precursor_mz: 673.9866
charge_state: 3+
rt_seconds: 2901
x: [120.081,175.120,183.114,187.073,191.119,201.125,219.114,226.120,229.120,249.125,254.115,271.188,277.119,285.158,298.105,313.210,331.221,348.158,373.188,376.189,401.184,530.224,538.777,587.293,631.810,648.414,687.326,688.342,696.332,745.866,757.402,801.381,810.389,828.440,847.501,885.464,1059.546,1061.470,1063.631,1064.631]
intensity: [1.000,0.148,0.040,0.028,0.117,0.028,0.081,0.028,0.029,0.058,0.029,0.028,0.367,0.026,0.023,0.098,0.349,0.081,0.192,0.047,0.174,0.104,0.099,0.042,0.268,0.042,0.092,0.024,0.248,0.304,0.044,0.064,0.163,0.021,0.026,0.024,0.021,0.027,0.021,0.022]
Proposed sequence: [Gln->pyro-Glu]-QAAFEVEGESSGAGLSADRR
ID confidence: 90%
Other candidates: n/a
PTMs: cyclisation to pyroglutamate on the N-terminus; Molecular formula: C83H130N26O33; Calculated monoisotopic mass: 2018.9294 Da; Precursor mass error: +4.3 ppm; Matched intensity: 94%; Backbone bonds with an ion: 8 of 19; From protein: Engulfment and cell motility protein 3 (ELMO3, Q96BJ8); Protein positions: 317-336; Organism: Homo sapiens
Peaks accounted for:
* 120.081 = imm F
* 277.119 = internal-FE
* 331.221 = y2
* 745.866 = y15 2+
* 631.810 = y13 2+
* 696.332 = y14 2+
* 373.188 = a4
* 401.184 = b4
* 810.389 = y16 2+
* 175.120 = y1
* 191.119 = internal-AF-CO
* 530.224 = b5
* 538.777 = y11 2+
* 313.210 = y2-H2O
* 687.326 = y14-H2O 2+
* 219.114 = internal-AF
* 348.158 = internal-AFE
* 801.381 = y16-H2O 2+
* 249.125 = internal-FE-CO
* 376.189 = internal-FEV
* 757.402 = y7-NH3
* 587.293 = y5-NH3
* 183.114 = internal-LS-H2O
* 229.120 = internal-EV
* 254.115 = b3
* 226.120 = a3
* 201.125 = internal-LS
* 187.073 = internal-EG
* 885.464 = y9-NH3
* 828.440 = y8-NH3

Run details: Species sampled: Homo sapiens. For digestion, trypsin was used. Ion dissociation was performed by HCD.